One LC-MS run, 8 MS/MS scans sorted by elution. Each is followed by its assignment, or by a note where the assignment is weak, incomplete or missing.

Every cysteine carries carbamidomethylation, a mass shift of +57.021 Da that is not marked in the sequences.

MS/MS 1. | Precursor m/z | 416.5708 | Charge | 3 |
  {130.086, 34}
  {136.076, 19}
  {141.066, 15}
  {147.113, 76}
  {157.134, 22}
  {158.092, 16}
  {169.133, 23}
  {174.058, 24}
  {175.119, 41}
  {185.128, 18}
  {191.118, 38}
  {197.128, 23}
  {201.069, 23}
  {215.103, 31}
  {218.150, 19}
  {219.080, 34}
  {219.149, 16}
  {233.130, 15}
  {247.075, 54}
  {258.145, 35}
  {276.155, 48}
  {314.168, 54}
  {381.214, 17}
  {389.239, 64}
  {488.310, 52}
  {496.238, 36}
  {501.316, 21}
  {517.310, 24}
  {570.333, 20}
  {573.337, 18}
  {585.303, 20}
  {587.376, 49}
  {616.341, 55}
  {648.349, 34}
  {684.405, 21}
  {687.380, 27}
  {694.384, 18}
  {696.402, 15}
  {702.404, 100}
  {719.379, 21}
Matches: unassigned

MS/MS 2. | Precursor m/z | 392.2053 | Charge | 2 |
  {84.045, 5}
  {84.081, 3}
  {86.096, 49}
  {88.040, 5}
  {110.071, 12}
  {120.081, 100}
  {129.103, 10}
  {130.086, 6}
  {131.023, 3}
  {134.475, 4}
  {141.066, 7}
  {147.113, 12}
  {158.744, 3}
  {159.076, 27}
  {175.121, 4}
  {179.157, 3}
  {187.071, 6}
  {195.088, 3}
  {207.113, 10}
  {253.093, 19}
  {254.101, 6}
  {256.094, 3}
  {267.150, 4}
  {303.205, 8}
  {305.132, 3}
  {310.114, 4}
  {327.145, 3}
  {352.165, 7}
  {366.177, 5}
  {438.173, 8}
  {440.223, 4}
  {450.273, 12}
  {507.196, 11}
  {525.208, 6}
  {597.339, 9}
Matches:
- DAFFGVK (confidence 70%)
- another sequence or form (confidence 30%)
Matched peaks: {"imm. K-NH3": 84.081, "a(1)": 88.040, "imm. F": 120.081, "y(1)-H2O": 129.103, "y(1)-NH3": 130.086, "y(1)": 147.113, "a(2)": 159.076, "b(2)": 187.071, "y(3)": 303.205, "int(FFG)": 352.165, "y(4)": 450.273, "y(5)": 597.339}

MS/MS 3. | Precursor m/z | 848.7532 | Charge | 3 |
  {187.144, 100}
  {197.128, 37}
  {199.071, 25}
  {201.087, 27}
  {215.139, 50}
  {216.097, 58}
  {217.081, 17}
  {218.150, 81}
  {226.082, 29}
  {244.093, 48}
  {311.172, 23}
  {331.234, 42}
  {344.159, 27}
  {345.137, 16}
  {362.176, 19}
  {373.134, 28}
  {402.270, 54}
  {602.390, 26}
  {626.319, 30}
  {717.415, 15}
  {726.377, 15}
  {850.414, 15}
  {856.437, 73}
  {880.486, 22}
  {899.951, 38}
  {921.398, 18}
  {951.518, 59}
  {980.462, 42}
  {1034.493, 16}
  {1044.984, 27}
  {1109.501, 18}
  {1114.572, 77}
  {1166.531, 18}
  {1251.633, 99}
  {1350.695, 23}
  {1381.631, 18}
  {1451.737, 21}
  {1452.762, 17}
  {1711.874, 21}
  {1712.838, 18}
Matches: no peptide assigned

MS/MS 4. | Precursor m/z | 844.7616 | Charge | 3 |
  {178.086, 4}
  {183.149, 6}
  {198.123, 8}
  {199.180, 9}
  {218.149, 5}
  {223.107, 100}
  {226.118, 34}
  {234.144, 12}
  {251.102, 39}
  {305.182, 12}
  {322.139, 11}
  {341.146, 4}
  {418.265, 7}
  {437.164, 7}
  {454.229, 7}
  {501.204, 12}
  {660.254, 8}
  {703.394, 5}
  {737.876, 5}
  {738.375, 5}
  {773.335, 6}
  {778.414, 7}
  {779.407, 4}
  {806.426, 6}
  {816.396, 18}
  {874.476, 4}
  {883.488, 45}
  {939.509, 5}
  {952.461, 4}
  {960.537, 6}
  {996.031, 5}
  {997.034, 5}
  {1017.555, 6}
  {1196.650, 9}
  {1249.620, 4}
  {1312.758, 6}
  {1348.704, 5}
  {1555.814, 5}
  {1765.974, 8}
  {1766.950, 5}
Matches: unidentified

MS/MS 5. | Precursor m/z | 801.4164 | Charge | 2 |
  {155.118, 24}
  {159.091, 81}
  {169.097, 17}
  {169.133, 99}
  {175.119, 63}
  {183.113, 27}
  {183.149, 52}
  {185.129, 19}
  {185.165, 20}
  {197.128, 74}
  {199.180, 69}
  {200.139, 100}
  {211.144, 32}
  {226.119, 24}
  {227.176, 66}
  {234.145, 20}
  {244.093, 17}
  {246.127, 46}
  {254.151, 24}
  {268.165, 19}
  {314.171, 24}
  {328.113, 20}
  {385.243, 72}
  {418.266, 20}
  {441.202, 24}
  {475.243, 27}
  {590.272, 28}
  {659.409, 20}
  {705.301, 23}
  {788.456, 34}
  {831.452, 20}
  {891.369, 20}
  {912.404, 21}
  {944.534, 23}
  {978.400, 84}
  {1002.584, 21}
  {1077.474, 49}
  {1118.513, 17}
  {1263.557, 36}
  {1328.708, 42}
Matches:
- CLPDTAIETLEAIR (confidence 65%)
- another sequence or form (confidence 35%)
Matched peaks: {"y(1)": 175.119, "a(2)": 246.127, "y(7)": 831.452, "y(8)": 944.534, "y(12)": 1328.708}

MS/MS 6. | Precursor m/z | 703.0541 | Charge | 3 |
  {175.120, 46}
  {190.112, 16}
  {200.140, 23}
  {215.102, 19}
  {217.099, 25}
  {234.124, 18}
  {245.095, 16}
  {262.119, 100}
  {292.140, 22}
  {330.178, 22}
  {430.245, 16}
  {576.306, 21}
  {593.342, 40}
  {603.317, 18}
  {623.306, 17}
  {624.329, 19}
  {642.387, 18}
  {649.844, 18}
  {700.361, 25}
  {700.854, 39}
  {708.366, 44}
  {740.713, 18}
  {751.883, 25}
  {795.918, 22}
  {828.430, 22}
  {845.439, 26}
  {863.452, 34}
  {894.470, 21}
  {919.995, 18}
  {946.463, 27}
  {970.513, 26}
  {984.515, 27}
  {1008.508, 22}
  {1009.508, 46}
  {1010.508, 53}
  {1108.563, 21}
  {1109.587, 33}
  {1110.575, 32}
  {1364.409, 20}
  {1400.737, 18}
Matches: no reliable match

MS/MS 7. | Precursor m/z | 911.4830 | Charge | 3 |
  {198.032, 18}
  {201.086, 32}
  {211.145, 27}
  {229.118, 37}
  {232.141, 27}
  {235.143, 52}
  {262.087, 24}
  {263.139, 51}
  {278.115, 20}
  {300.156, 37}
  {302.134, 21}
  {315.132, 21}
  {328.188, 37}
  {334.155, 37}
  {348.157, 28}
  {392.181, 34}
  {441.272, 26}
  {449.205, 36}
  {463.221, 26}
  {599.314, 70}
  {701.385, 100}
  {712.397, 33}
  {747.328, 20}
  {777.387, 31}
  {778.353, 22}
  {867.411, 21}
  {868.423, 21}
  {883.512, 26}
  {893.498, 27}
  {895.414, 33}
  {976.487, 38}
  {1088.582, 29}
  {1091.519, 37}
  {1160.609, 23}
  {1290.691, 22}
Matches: no reliable match

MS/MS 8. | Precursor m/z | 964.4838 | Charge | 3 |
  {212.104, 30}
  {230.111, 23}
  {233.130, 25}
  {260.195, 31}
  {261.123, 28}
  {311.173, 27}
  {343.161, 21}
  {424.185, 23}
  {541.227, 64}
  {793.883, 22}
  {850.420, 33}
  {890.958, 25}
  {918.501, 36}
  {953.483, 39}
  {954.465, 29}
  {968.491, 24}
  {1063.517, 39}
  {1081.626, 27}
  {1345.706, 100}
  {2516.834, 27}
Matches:
- QTVNDLLAMPYYHPSIEEMLQSALK (confidence 60%)
- another sequence or form (confidence 40%)
Matched peaks: {"b(2)-H2O": 212.104, "b(2)": 230.111, "int(PY-CO)": 233.130, "y(2)": 260.195, "int(PY)": 261.123, "b(3)-H2O": 311.173, "int(NDL)": 343.161, "int(PYY)": 424.185, "b(5)-NH3": 541.227, "y(16)²⁺": 953.483, "b(9)-H2O": 968.491, "y(12)": 1345.706}

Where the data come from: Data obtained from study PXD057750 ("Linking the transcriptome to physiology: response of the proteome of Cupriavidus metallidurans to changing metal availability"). Derived from Cupriavidus metallidurans CH34. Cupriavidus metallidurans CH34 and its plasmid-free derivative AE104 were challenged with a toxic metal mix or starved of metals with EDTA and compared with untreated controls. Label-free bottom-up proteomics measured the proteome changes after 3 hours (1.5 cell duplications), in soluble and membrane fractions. Conditions of this sample: medium: Tris-buffered mineral salt medium with sodium gluconate. The protein sample was treated with trypsin for digestion. The fragmentation method was HCD, and the measurements were made on Orbitrap Exploris 480.